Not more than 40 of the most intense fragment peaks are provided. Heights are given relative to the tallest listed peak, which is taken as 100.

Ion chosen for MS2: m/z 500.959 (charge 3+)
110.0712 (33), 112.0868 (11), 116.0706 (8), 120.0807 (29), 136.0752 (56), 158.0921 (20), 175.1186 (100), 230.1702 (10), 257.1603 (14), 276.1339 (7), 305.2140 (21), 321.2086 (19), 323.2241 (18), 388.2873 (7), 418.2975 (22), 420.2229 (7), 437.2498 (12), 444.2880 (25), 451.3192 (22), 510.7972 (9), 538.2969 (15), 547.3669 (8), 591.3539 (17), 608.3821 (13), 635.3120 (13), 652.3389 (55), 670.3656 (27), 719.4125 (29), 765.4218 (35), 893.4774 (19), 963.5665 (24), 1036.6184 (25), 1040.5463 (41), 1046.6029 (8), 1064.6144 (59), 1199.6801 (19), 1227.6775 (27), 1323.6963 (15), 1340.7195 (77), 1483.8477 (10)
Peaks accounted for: 175.1186 -> y(1) | 437.2498 -> y(3) | 538.2969 -> y(4) | 652.3389 -> y(5) | 765.4218 -> y(6) | 893.4774 -> y(7) | 1040.5463 -> y(8) | 608.3821 -> b(2) | 963.5665 -> b(5) | 1064.6144 -> b(6) | 1227.6775 -> b(7) | 158.0921 -> y(1)-NH3 | 257.1603 -> y(2)-NH3 | 420.2229 -> y(3)-NH3 | 635.3120 -> y(5)-NH3 | 591.3539 -> b(2)-NH3 | 719.4125 -> b(3)-NH3 | 1046.6029 -> b(6)-H2O | 1036.6184 -> a(6) | 1199.6801 -> a(7) | 276.1339 -> int(FQ) | 112.0868 -> imm. R-NH3 | 120.0807 -> imm. F | 136.0752 -> imm. Y | 305.2140 -> cleaved tag
Peptide matches:
* [+304.2071]-RFQINTYVR, 99%
Molecular formula: C62[13C]7H110N18[15N]2O17 | Theoretical neutral mass: 1499.8533 Da | Matched intensity: 69% | Backbone bonds with an ion: 8 of 8 | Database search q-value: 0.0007 | Measured neutral mass: 1499.855 Da | Order taken from the database: none

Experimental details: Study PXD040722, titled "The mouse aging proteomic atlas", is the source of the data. The sample was sourced from Mus musculus. Sample details: strain: C57BL/6J; genotype: wild type; mixed in run: ages 6, 15, 24 and 30 months. Protease used: trypsin. Which instrument? Orbitrap Fusion Lumos.